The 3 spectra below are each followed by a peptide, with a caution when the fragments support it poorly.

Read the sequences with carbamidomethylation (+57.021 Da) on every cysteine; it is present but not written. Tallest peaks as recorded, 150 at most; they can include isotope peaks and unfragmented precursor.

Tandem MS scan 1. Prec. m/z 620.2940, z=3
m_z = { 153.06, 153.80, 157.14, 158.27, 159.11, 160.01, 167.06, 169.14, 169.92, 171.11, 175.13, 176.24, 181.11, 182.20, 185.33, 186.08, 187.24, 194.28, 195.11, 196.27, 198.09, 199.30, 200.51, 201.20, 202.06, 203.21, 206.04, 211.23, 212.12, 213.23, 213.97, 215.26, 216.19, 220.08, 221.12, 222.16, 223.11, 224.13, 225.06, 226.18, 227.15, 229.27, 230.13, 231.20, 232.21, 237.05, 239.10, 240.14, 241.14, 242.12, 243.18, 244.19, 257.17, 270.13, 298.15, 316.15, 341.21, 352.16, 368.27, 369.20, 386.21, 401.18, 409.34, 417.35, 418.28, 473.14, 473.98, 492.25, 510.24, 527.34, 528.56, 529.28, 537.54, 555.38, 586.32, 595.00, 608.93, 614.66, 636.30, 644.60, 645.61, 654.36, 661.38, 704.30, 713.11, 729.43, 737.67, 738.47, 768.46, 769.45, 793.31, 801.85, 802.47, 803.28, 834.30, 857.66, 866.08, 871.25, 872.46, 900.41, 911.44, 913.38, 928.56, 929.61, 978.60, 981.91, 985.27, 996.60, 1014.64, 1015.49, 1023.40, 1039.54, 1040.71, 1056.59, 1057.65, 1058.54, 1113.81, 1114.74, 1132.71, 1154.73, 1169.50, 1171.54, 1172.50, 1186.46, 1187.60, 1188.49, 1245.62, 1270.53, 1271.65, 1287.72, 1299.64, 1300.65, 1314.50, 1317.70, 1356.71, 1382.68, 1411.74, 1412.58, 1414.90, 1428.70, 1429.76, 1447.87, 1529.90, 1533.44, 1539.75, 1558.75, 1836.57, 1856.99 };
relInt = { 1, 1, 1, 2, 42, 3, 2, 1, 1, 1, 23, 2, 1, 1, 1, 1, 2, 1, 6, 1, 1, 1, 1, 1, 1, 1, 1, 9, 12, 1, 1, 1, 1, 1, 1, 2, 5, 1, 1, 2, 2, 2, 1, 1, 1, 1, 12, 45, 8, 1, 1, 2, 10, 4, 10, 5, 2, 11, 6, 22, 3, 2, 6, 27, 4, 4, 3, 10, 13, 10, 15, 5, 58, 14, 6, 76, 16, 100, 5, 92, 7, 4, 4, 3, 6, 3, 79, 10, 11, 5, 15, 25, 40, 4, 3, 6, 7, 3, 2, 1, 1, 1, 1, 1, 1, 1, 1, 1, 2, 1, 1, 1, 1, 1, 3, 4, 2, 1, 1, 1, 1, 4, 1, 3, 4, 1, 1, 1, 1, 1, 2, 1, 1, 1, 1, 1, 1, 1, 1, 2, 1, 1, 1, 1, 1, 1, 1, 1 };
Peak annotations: 175.13 -> y1 +R, 417.35 -> y3 +IE, 661.38 -> y5 +ED, 409.34 -> y6(2+) +R, 473.14 -> y7(2+) +Q, 316.15 -> y7(3+), 537.54 -> y8(2+) +Q, 595.00 -> y9(2+) +N(deam), 644.60 -> y10(2+) +V, 737.67 -> y11(2+) +W, 492.25 -> y11(3+), 801.85 -> y12(2+) +E, 866.08 -> y13(2+) +Q, 257.17 -> b2 +QQ, 386.21 -> b3 +E, 528.56 -> y8-H2O(2+), 1171.54 -> y9-NH3, 239.10 -> b2-H2O, 240.14 -> b2-NH3, 368.27 -> b3-H2O, 369.20 -> b3-NH3, 555.38 -> b4-NH3, 654.36 -> b5-NH3, 768.46 -> b6-H2O, 229.27 -> a2, 793.31 -> y12-H2O(2+) or y12-NH3(2+), 614.66 -> precursor-H2O(3+), 159.11 -> imm. W, 418.28 -> y3+i, 769.45 -> b6-H2O+i, 1172.50 -> y9-NH3+i
Sequence: QQEWVN(deam)QQREDIER
ID confidence: likely
Not ruled out: QQEWVNQ(deam)QREDIER (long shot); QQEWVNQQ(deam)REDIER (long shot)
The peaks do not settle the modification site.

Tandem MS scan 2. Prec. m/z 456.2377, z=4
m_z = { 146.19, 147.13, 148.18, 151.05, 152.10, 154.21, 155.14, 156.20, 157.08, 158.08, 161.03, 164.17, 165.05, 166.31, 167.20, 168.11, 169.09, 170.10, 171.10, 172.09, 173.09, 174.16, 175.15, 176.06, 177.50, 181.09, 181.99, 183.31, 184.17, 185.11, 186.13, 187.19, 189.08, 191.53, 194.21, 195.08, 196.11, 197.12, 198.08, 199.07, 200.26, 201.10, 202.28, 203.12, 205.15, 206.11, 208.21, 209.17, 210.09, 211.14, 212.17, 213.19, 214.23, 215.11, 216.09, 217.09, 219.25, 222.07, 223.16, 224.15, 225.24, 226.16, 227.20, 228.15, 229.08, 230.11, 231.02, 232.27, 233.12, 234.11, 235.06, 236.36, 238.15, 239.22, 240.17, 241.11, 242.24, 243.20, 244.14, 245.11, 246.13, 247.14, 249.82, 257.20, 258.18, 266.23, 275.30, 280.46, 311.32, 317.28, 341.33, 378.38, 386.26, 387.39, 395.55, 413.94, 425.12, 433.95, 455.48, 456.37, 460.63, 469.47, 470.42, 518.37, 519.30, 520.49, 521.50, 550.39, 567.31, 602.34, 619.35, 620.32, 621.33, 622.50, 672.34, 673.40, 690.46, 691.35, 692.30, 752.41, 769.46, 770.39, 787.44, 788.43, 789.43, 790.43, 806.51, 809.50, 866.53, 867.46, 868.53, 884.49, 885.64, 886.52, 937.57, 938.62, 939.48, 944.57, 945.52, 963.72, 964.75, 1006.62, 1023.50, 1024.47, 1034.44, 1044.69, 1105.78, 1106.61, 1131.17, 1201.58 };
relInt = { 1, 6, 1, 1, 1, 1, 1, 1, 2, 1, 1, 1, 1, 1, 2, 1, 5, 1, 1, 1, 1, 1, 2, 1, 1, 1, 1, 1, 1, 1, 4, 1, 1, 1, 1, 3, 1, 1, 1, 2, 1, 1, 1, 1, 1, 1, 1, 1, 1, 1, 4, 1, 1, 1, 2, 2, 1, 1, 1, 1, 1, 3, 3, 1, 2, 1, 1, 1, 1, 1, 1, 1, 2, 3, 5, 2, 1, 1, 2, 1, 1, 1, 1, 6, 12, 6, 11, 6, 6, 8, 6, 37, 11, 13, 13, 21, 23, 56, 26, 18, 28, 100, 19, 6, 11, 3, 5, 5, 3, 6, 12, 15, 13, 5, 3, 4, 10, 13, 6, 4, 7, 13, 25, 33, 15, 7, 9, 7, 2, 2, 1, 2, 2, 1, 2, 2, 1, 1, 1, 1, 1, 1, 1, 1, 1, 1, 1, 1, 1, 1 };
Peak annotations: 147.13 -> y1 +K, 275.30 -> y2 +Q, 519.30 -> y4 +N(deam)E, 620.32 -> y5 +T, 691.35 -> y6 +A, 788.43 -> y7 +P, 672.34 -> y13(2+), 769.46 -> y15(2+) +PP, 240.17 -> b4(2+), 550.39 -> b5 +A, 341.33 -> b6(2+) +M, 866.53 -> b8 +GQ, 433.95 -> b8(2+), 937.57 -> b9 +A, 469.47 -> b9(2+), 258.18 -> y2-NH3, 386.26 -> y3-H2O, 673.40 -> y6-H2O, 770.39 -> y7-H2O, 460.63 -> b9-H2O(2+) or b9-NH3(2+), 520.49 -> y4+i, 692.30 -> y6+i, 789.43 -> y7+i
Sequence: RKPPAMGQAPPATN(deam)EQK
ID confidence: likely
Not ruled out: RKPPAMGQ(deam)APPATNEQK (long shot)
The peaks do not settle the modification site.

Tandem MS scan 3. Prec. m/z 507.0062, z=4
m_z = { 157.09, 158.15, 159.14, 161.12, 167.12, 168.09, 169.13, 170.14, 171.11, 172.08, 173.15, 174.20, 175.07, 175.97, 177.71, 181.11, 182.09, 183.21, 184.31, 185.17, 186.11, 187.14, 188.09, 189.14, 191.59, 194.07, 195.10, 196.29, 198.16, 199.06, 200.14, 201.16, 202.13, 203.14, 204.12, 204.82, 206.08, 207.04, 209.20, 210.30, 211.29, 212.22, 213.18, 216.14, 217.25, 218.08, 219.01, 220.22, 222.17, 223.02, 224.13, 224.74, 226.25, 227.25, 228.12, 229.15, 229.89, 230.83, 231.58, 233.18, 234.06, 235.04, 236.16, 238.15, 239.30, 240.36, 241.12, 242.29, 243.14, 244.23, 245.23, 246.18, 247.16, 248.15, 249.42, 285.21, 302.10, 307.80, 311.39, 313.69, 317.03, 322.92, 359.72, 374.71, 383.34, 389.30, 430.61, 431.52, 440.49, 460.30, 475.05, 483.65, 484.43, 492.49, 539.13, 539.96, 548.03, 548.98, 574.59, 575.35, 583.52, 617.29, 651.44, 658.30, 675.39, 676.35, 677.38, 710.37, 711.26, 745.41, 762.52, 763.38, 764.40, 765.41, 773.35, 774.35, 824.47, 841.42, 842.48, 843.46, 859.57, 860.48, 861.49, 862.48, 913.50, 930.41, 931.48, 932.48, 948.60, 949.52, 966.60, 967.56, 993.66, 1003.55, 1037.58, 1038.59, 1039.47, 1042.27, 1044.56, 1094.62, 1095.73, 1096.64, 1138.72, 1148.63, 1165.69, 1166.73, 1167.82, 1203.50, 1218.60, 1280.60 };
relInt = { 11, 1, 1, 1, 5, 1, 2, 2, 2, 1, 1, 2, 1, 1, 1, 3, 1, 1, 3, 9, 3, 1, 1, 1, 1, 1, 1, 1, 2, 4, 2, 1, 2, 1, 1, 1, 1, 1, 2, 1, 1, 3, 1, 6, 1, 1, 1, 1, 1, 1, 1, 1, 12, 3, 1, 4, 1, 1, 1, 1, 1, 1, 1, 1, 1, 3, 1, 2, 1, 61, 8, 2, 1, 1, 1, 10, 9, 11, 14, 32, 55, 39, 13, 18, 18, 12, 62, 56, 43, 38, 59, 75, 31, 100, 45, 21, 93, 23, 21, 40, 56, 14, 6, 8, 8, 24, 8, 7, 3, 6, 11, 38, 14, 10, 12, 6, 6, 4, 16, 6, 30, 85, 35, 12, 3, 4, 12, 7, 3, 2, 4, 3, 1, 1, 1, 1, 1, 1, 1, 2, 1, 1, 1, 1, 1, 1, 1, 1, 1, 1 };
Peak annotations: 244.23 -> y2 +PK, 460.30 -> y4 +SE, 575.35 -> y5 +N(deam), 676.35 -> y6 +T, 763.38 -> y7 +S, 860.48 -> y8 +P, 931.48 -> y9 +A, 285.21 -> b2 +RK, 240.36 -> b4(2+) +PP, 651.44 -> b6 +TA, 383.34 -> b7(2+) +N, 440.49 -> b8(2+) +N, 966.60 -> b9 +S, 322.92 -> b9(3+), 548.03 -> b10(2+) +Q, 583.52 -> b11(2+) +A, 389.30 -> b11(3+), 675.39 -> b13(2+) +PS, 226.25 -> y2-H2O, 658.30 -> y6-H2O, 745.41 -> y7-H2O, 842.48 -> y8-H2O, 913.50 -> y9-H2O, 948.60 -> b9-H2O, 475.05 -> b9-H2O(2+), 574.59 -> b11-H2O(2+), 677.38 -> y6+i, 764.40 -> y7+i, 861.49 -> y8+i, 932.48 -> y9+i, 949.52 -> b9-H2O+i, 967.56 -> b9+i
Sequence: RKPPTANNSQAPSTN(deam)SEPK
ID confidence: near certain
Not ruled out: none in contention

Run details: The material is from Homo sapiens. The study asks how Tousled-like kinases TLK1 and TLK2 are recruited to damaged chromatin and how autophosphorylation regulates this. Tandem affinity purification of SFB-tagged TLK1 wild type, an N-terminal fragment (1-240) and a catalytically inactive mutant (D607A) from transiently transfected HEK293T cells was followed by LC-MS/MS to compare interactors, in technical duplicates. Digestion protease: trypsin. The instrument used was Orbitrap Fusion Lumos. Expect fragment mass errors of up to 0.5 m/z.